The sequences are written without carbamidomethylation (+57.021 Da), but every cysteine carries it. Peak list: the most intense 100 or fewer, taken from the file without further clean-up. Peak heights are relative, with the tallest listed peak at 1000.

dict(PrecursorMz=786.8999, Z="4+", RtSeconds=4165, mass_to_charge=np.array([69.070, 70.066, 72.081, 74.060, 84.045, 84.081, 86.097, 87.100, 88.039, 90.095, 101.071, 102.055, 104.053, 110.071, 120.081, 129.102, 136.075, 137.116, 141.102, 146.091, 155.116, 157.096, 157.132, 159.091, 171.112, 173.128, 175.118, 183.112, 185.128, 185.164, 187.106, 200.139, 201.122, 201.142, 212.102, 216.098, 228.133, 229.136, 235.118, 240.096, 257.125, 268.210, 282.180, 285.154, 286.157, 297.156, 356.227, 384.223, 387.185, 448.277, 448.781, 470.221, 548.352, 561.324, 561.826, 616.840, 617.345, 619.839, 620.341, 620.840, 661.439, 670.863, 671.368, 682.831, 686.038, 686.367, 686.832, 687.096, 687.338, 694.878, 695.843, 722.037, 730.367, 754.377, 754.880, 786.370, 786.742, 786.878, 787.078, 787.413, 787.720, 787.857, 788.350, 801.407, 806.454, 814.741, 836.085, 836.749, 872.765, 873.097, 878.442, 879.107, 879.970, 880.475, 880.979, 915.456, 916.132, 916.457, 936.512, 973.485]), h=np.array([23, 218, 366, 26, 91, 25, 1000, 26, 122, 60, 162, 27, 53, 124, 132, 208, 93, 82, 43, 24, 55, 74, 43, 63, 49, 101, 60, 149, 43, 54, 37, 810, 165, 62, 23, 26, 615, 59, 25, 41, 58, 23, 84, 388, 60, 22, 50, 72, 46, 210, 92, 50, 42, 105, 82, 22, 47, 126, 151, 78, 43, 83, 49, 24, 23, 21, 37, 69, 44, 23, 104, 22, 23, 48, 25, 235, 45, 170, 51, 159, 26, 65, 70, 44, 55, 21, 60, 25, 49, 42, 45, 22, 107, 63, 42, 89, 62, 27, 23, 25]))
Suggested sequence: NLGVQQSQGWVHYM(+15.99)IHEPEPHILLFR (high, 90%)
Theoretical neutral mass: 3143.5763 Da | Intensity explained: 59% | Bonds covered: 9 of 25 | Species: Homo sapiens | Stretches of unproven order: N1-L2, Q6-E17, P18-E19, P20-H21, L23-F25
Explained peaks:
175.118 y1
548.352 y4
661.439 y5
448.277 y7^2+
561.324 y9^2+
878.442 y21^3+
228.133 b2
285.154 b3
384.223 b4
616.840 y10-H2O^2+
200.139 a2
356.227 a4
129.102 internal-GV-CO
157.096 internal-GV
171.112 internal-LG
216.098 internal-QS
235.118 internal-PH
257.125 internal-QQ
70.066 imm P
72.081 imm V
84.045 imm E-H2O
86.097 imm L/I
101.071 imm Q
102.055 imm E
104.053 imm M
110.071 imm H
120.081 imm F
136.075 imm Y
159.091 imm W
87.100 imm L/I 13C
201.142 a2 13C
229.136 b2 13C
286.157 b3 13C
448.781 y7^2+ 13C
561.826 y9^2+ 13C

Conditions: The sample under study is from Homo sapiens. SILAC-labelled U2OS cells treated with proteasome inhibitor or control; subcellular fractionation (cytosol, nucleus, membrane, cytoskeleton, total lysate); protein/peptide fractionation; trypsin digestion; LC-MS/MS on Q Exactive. The protein sample was treated with trypsin for digestion. Fragment ions were generated by HCD.